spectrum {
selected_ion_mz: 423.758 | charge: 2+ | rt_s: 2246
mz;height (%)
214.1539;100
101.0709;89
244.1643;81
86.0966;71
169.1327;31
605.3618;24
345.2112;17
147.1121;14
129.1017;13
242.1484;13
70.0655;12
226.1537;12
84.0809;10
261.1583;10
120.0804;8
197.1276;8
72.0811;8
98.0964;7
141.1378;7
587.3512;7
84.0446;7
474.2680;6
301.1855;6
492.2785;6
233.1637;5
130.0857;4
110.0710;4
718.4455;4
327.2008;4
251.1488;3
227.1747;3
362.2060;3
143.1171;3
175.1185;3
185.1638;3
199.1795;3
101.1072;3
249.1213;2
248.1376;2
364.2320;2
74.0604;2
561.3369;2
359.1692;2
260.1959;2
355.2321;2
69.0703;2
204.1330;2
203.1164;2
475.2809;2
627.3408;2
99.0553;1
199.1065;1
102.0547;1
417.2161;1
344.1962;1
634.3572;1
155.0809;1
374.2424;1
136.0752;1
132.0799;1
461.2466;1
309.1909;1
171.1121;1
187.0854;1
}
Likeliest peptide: (cam)-AILFTPK (90%)
Modified residues: carbamidomethylation on the N-terminus
Molecular formula: C41H67N9O10
Calculated monoisotopic mass: 845.5011 Da
Explained intensity: 82%
Bonds covered: 6 of 6
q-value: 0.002
Order not fixed by the main ion series: none
Annotated peaks: imm(P) 70.0655, imm(T) 74.0604, imm(K-17) 84.0809, imm(L/I) 86.0966, a1 101.0709, imm(K) 101.1072, imm(F) 120.0804, y1-18 129.1017, y1-17 130.0857, y1 147.1121, internal TP-28 171.1121, internal TP 199.1065, internal IL-28 199.1795, a2 214.1539, y2-18 226.1537, internal IL 227.1747, internal LF-28 233.1637, b2 242.1484, y2 244.1643, internal FT 249.1213, internal LF 261.1583, y3-18 327.2008, internal LFT-18 344.1962, y3 345.2112, b3 355.2321, internal LFT 362.2060, internal ILF 374.2424, y4-18 474.2680, y4 492.2785, y5-18 587.3512, y5 605.3618, y6 718.4455

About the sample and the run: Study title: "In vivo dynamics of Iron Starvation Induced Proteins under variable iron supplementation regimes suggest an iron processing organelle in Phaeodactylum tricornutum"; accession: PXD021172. The biological material was derived from Phaeodactylum tricornutum. Sample conditions: material: cells. Enzyme used for proteolysis: trypsin. The mass spectrometer used for acquisition was Q Exactive Plus.